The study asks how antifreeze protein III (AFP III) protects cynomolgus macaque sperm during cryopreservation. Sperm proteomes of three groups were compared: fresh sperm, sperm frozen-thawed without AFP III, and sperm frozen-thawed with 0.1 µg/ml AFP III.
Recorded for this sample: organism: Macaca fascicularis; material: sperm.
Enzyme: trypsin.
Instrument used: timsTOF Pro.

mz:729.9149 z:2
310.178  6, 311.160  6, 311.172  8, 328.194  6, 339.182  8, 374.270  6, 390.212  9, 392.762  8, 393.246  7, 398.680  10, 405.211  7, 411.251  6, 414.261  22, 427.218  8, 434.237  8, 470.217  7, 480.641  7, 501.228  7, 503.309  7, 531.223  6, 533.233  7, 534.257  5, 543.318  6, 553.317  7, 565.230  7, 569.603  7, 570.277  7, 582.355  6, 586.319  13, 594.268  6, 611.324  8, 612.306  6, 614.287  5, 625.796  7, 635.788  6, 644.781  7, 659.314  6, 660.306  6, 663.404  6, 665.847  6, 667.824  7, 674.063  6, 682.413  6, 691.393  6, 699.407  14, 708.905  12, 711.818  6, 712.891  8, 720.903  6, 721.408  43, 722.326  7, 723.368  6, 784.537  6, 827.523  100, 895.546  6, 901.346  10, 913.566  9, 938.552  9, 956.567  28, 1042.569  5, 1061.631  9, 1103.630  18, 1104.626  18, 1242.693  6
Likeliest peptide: QAGVFEPTIVK[Carbamyl]VK 0.30; or QAGVFEPTIVKVK[Carbamyl] 0.05
Same sequence; the site is what is uncertain.
Neutral mass: 1457.815 Da
Identified fragments (first sequence): 827.523 y7 | 721.408 precursor-NH3(2+) | 956.567 y8 | 1104.626 y9 isotope | 1103.630 y9 | 938.552 y8-H2O | 1242.693 y11-NH3 | 720.903 precursor-H2O(2+) | 543.318 y9-H2O(2+) | 614.287 b6-H2O | 1042.569 b10